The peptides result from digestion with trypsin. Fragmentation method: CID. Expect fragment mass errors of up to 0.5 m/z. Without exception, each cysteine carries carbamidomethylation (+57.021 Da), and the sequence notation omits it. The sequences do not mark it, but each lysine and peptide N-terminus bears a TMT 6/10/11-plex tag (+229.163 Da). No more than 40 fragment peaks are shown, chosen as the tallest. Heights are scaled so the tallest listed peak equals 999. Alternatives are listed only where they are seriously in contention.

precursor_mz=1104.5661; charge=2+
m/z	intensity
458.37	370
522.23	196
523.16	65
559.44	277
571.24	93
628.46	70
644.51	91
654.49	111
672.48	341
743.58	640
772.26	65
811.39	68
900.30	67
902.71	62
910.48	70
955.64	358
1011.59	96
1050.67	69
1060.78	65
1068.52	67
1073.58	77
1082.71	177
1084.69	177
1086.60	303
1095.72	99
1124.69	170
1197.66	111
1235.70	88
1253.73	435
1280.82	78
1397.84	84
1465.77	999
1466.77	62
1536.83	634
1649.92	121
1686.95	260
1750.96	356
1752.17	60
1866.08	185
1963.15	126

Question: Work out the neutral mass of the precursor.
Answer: 2207.118 Da, calculated as (m/z − 1.00728) × 2.

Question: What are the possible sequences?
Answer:
  IDTIAPDEITVSSDFEAR (secure)

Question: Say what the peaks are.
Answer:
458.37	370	b2
522.23	196	y4
523.16	65	y4 13C
559.44	277	b3
571.24	93	?
628.46	70	?
644.51	91	a4
654.49	111	b4-H2O
672.48	341	b4
743.58	640	b5
772.26	65	?
811.39	68	y7
900.30	67	?
902.71	62	?
910.48	70	y8
955.64	358	b7
1011.59	96	y9
1050.67	69	?
1060.78	65	?
1068.52	67	?
1073.58	77	?
1082.71	177	?
1084.69	177	b8
1086.60	303	?
1095.72	99	prec-H2O++
1124.69	170	y10
1197.66	111	b9
1235.70	88	y11-H2O
1253.73	435	y11
1280.82	78	b10-H2O
1397.84	84	b11
1465.77	999	y13
1466.77	62	y13 13C
1536.83	634	y14
1649.92	121	y15
1686.95	260	b14
1750.96	356	y16
1752.17	60	?
1866.08	185	y17
1963.15	126	b16